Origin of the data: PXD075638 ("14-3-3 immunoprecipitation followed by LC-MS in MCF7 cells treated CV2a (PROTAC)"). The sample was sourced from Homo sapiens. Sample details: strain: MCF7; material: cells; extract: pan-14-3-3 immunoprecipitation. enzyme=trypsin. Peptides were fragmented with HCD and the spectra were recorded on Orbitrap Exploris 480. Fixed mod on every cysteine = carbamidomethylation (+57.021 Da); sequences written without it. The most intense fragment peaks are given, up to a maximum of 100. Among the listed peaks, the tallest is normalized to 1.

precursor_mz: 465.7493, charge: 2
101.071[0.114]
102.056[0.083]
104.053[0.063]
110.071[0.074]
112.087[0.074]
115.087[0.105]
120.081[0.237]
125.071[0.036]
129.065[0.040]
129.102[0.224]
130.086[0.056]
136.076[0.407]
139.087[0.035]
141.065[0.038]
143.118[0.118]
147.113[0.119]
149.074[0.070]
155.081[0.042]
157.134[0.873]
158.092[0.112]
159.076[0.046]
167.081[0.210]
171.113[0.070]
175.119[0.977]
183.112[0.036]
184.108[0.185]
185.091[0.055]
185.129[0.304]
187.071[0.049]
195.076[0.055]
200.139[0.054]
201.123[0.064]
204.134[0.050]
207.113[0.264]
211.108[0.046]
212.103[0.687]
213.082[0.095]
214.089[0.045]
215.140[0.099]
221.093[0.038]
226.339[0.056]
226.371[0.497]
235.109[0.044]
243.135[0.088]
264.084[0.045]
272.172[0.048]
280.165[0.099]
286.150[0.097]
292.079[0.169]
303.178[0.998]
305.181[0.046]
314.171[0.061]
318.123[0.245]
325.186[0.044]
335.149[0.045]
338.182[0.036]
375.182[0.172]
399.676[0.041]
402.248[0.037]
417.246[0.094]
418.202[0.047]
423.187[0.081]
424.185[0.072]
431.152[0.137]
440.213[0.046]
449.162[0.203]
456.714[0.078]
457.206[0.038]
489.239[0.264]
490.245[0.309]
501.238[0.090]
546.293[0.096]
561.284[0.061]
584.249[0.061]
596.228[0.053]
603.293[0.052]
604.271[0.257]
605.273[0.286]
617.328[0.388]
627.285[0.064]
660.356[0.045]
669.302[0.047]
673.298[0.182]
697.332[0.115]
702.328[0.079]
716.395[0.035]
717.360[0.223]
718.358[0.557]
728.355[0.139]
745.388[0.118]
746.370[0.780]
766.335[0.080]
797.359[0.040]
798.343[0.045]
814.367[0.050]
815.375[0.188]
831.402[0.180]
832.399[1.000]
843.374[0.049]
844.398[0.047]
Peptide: ALEAELER
Match confidence: 98%
PTMs: none
Calculated mass: 929.4818 Da
Precursor error: +2.4 ppm
Backbone bonds with an ion: 5 of 7
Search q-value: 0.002
Source protein: Centrosomal protein of 89 kDa (CEP89, Q96ST8)
Location: 565-572
Protein's organism: Homo sapiens
Stretches of unproven order: A1-L2, L6-E7
Peak annotations: 102.056 (imm(E)); 112.087 (imm(R-NH3)); 157.134 (a2); 158.092 (y1-NH3); 175.119 (y1); 185.129 (b2); 286.150 (y2-H2O); 314.171 (b3); 417.246 (y3); 546.293 (y4); 617.328 (y5); 728.355 (y6-H2O); 746.370 (y6)